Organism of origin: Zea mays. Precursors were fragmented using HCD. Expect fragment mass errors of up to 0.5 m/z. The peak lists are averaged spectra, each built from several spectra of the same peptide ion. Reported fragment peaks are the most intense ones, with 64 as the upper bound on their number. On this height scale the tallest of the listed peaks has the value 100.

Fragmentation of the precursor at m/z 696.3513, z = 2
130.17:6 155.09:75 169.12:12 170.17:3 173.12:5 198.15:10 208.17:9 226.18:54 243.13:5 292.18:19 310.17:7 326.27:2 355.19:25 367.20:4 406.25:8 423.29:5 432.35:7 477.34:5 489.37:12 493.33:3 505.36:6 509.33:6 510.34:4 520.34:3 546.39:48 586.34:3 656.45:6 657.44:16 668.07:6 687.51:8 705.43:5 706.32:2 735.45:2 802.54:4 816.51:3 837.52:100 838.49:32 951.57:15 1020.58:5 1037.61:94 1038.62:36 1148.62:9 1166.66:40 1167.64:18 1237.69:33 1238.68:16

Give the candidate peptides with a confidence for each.
#1 GPAESIYQGGVWK, probability 99%

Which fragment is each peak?
130.17 → y1-17
155.09 → b2
198.15 → a3
208.17 → b3-18
226.18 → b3
355.19 → b4
432.35 → y3
489.37 → y4
546.39 → y5
656.45 → y6-18
657.44 → y6-17
668.07 → y12^2
687.51 → parent-18^2
837.52 → y7
838.49 → y7+i
1020.58 → y9-17
1037.61 → y9
1038.62 → y9+i
1148.62 → y10-18
1166.66 → y10
1167.64 → y10+i
1237.69 → y11
1238.68 → y11+i

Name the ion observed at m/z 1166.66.
m/z 1166.66 is labelled y10, which refers to the last 10 residues (ESIYQGGVWK), charge 1+.

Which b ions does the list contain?
b2, b3 and b4.

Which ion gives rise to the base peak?
The peak at m/z 837.52 comes from y7, that is, the last 7 residues (YQGGVWK), charge 1+.